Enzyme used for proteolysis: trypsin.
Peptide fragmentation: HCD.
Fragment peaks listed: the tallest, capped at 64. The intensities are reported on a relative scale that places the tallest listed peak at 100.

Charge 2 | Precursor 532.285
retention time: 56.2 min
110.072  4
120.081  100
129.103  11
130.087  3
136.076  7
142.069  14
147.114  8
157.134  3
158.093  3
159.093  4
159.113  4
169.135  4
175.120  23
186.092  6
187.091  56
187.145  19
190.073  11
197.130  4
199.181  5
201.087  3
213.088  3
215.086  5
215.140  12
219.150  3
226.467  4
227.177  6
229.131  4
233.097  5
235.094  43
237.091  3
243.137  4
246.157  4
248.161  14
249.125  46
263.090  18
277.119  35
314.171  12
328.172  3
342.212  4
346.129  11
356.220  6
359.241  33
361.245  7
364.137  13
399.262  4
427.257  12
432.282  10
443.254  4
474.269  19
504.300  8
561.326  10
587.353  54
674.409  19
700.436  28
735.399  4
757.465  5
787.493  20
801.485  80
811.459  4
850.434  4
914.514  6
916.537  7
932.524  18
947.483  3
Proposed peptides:
- MMTIIDLAR | 50%
- MMTLIDLAR | 50%
Precursor neutral mass: 1062.555 Da
Assignments (first sequence):
158.093: y1-NH3
175.120: y1
229.131: y2-NH3
235.094: a2
246.157: y2
263.090: b2
342.212: y3-NH3
346.129: b3-H2O
359.241: y3
364.137: b3
443.254: internal TIID
474.269: y4
587.353: y5
700.436: y6
801.485: y7
914.514: y8-H2O
932.524: y8